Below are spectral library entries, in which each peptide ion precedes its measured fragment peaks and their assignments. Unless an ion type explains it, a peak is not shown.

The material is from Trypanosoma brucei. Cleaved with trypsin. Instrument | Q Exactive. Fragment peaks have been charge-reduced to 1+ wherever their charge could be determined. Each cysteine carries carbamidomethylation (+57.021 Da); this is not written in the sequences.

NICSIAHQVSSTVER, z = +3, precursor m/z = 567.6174
mz[200.140]=100 a2|mz[175.119]=34 y1|mz[1042.532]=28 y9|mz[905.469]=26 y8|mz[678.343]=23 y6|mz[1113.560]=23 y10|mz[1456.701]=23 y13-17|mz[777.409]=20 y7|mz[228.134]=19 b2|mz[110.072]=17 imm H
mz[1313.673]=13 y12|mz[102.056]=11 imm E|mz[133.043]=9 imm C(cam)|mz[101.071]=8 imm Q|mz[211.107]=8 b2-17|mz[591.307]=6 y5
Posterior probability: 0.99

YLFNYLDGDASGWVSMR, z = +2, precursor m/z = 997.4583
mz[1180.510]=100 y11|mz[1293.595]=85 y12|mz[1065.479]=79 y10|mz[249.160]=66 a2|mz[136.076]=63 imm Y|mz[277.155]=59 b2|mz[893.431]=51 y8|mz[120.081]=35 imm F|mz[1456.659]=32 y13|mz[262.119]=27 internal FN
mz[393.192]=27 y3|mz[822.393]=26 y7|mz[175.119]=25 y1|mz[425.182]=22 internal FNY|mz[1570.690]=21 y14|mz[735.362]=17 y6|mz[492.262]=13 y4|mz[538.267]=12 b4|mz[701.325]=11 b5|mz[521.243]=10 b4-17
mz[1008.454]=10 y9|mz[278.115]=9 internal NY|mz[159.092]=9 imm W|mz[424.223]=8 b3|mz[673.333]=7 a5|mz[375.203]=7 internal LFN
Posterior probability: 0.99

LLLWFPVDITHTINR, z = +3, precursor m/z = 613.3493
mz[1165.637]=100 y10|mz[1312.702]=49 y11|mz[199.180]=35 a2|mz[120.081]=35 imm F|mz[227.176]=31 b2|mz[300.170]=18 internal LW|mz[969.508]=17 y8|mz[741.392]=13 y6|mz[201.124]=12 internal DI-28|mz[854.482]=10 y7
mz[159.092]=9 imm W|mz[175.119]=8 y1|mz[1147.634]=5 y10-18|mz[272.175]=5 internal LW-28|mz[1068.569]=5 y9|mz[229.119]=4 internal DI|mz[312.155]=3 internal PVD|mz[640.342]=3 y5|mz[485.261]=3 y8^2+|mz[110.071]=2 imm H
mz[503.292]=2 y4
Posterior probability: 0.99

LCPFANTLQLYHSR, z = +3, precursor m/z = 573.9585
mz[803.415]=100 y6|mz[1202.632]=97 y10|mz[120.081]=90 imm F|mz[1446.750]=81 y12|mz[1349.705]=73 y11|mz[562.274]=66 y4|mz[274.122]=64 b2|mz[916.501]=59 y7|mz[136.076]=57 imm Y|mz[175.119]=55 y1
mz[399.210]=44 y3|mz[1131.591]=42 y9|mz[246.128]=36 a2|mz[262.151]=36 y2|mz[110.072]=35 imm H|mz[1017.551]=30 y8|mz[316.166]=27 internal PFA|mz[1429.731]=27 y12-17|mz[430.209]=19 internal PFAN|mz[101.072]=17 imm Q
Posterior probability: 0.99

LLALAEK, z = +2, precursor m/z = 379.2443
mz[531.313]=100 y5|mz[199.181]=86 a2|mz[644.392]=48 y6|mz[347.193]=30 y3|mz[147.113]=25 y1|mz[227.176]=22 b2|mz[129.103]=21 y1-18|mz[185.129]=20 internal LA|mz[460.278]=18 y4|mz[276.156]=16 y2
mz[256.166]=15 internal ALA|mz[258.145]=13 y2-18|mz[157.134]=11 internal LA-28|mz[130.087]=9 y1-17|mz[201.087]=8 internal AE|mz[385.209]=7 internal ALAE|mz[298.213]=7 b3|mz[314.173]=3 internal LAE|mz[173.093]=2 internal AE-28|mz[102.055]=2 imm E
Posterior probability: 0.99